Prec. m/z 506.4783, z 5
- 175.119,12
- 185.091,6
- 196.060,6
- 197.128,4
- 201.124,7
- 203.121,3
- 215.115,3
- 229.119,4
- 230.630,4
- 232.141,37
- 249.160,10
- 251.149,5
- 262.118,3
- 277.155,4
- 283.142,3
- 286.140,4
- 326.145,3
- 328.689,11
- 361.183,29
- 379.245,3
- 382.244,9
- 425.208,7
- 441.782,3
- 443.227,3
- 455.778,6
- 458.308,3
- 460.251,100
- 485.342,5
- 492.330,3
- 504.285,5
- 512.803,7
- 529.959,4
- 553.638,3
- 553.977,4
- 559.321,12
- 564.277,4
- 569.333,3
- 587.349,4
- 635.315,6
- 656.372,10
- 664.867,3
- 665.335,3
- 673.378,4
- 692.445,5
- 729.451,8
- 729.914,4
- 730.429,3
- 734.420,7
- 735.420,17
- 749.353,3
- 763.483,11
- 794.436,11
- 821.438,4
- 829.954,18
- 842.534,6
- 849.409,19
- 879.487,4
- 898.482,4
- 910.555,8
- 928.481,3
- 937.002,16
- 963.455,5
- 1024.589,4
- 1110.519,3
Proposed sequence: KLHLSLAFNPSHLEAVDPVVEGR
Posterior probability: 99%
Other contenders: none in contention
Theoretical neutral mass: 2527.3547 Da | Share of listed intensity explained: 75% | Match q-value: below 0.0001 | From protein: oxoglutarate dehydrogenase (succinyl-transferring) (sucA, Q1CZK3) | Measured neutral mass: 2527.355 Da | Residues whose order the peaks leave open: K1-H3, S5-L6, P10-H12
Interpreted peaks:
y1: 175.119
y2: 232.141
y3: 361.183
y4: 460.251
y4(2+): 230.630
y5: 559.321
y6: 656.372
y6(2+): 328.689
b3: 379.245
b4: 492.330
b6: 692.445
b7: 763.483
b7(2+): 382.244
b8: 910.555
b8(2+): 455.778
b9: 1024.589
b9(2+): 512.803
b12(2+): 673.378
b13(2+): 729.914
b14(2+): 794.436
b14(3+): 529.959
b15(2+): 829.954
b15(3+): 553.638
b16(2+): 879.487
b17(2+): 937.002
y2-NH3: 215.115
y4-NH3: 443.227
b9-NH3(2+): 504.285
b15-NH3(2+): 821.438
b17-NH3(2+): 928.481
internal PS: 185.091
internal PV: 197.128
internal LS: 201.124
internal VE: 229.119
internal LH: 251.149
internal FN: 262.118
internal AVD: 286.140
internal PSHLE: 564.277
internal PSHLEA: 635.315
b15(3+)+i: 553.977

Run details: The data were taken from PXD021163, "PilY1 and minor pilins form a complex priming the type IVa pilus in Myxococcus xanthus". The sample material stems from Myxococcus xanthus DK 1622. Cells lysed in 2% SLS at 95 °C, reduced (TCEP), alkylated (iodoacetamide), acetone precipitated, trypsin digested, C18 desalted; nanoLC C18 120 min gradient on Q Exactive Plus, data-dependent MS/MS, label-free quantification (iBAQ). Sample conditions: strain: DK1622 derivative. The digest was prepared with trypsin.